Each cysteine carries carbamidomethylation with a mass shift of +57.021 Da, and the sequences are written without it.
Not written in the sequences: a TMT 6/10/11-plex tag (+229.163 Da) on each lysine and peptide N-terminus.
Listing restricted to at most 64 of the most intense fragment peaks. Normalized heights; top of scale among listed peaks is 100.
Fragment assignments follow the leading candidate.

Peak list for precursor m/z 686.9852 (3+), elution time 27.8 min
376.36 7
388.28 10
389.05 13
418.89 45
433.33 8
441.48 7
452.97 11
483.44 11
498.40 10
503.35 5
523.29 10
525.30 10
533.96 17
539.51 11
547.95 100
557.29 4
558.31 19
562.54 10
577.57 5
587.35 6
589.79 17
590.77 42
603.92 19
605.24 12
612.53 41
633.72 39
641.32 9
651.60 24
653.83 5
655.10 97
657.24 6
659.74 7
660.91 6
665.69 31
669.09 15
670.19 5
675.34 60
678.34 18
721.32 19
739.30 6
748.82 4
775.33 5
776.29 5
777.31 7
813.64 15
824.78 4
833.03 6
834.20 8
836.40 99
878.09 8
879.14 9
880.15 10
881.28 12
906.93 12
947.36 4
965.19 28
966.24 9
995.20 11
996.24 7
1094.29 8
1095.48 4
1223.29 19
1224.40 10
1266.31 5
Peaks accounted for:
523.29 → y4
739.30 → y6 +SE
836.40 → y7 +P
418.89 → y7^2
965.19 → y8 +E
483.44 → y8^2
589.79 → y10^2 +NV
558.31 → b3 +NTI
721.32 → b4 +Y
881.28 → b5 +C
995.20 → b6 +N
1094.29 → b7 +V
547.95 → b7^2
1223.29 → b8 +E
612.53 → b8^2
947.36 → y8-H2O
966.24 → y8 13C
996.24 → b6 13C
1095.48 → b7 13C
1224.40 → b8 13C
Match: NTIYCNVEPSESNM(+15.99)R
Probability correct: 99%
Other candidates: none close
Mods: oxidation on M14; Precursor error: -0.6 ppm; Matched intensity: 43%; Backbone bonds with an ion: 8 of 14; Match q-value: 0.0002; From protein: Mediator of RNA polymerase II transcription subunit 12 (MED12, Q93074); Taxon: Homo sapiens; Stretches of unproven order: N1-I3, S10-E11, S12-R15

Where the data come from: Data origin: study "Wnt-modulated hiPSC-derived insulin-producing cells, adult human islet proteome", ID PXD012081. The sample analysed here came from Homo sapiens. Sample conditions: run type: fraction series; material: hiPSC-derived pancreatic endocrine cells and adult pancreatic islets (mixed in TMT pool); extract: basic pH reversed-phase peptide fraction. Protein digestion was performed with trypsin. Spectra were acquired by CID fragmentation; the instrument was Orbitrap Fusion. Fragment m/z values are accurate only to about 0.5.